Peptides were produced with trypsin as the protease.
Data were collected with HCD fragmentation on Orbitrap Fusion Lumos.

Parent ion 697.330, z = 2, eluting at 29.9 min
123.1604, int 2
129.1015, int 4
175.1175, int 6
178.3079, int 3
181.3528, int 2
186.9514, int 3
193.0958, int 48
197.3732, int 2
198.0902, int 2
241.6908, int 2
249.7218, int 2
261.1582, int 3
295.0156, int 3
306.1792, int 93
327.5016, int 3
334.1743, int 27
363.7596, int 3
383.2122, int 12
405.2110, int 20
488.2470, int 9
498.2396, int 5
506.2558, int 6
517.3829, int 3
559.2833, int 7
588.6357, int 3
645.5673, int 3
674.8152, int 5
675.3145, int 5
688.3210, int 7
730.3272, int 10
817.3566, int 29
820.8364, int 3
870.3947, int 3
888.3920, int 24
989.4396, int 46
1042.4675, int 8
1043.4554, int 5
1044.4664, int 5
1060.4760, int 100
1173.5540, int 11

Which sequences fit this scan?
(cam)-YLATASTMDHAR
Match confidence: probable, 85%
Competing matches: none

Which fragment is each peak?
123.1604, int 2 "unassigned"
129.1015, int 4 "unassigned"
175.1175, int 6 "y1"
178.3079, int 3 "unassigned"
181.3528, int 2 "unassigned"
186.9514, int 3 "unassigned"
193.0958, int 48 "a1"
197.3732, int 2 "unassigned"
198.0902, int 2 "unassigned"
241.6908, int 2 "unassigned"
249.7218, int 2 "unassigned"
261.1582, int 3 "unassigned"
295.0156, int 3 "unassigned"
306.1792, int 93 "a2"
327.5016, int 3 "unassigned"
334.1743, int 27 "b2"
363.7596, int 3 "unassigned"
383.2122, int 12 "y3"
405.2110, int 20 "b3"
488.2470, int 9 "b4-18"
498.2396, int 5 "y4"
506.2558, int 6 "b4"
517.3829, int 3 "unassigned"
559.2833, int 7 "b5-18"
588.6357, int 3 "unassigned"
645.5673, int 3 "unassigned"
674.8152, int 5 "unassigned"
675.3145, int 5 "unassigned"
688.3210, int 7 "prec-18(2+)"
730.3272, int 10 "y6"
817.3566, int 29 "y7"
820.8364, int 3 "unassigned"
870.3947, int 3 "unassigned"
888.3920, int 24 "y8"
989.4396, int 46 "y9"
1042.4675, int 8 "y10-18"
1043.4554, int 5 "y10-17"
1044.4664, int 5 "y10-17 M+1"
1060.4760, int 100 "y10"
1173.5540, int 11 "y11"

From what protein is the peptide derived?
Myelin basic protein (MBP, P02686), residues 148 to 159.

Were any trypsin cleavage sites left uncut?
None present.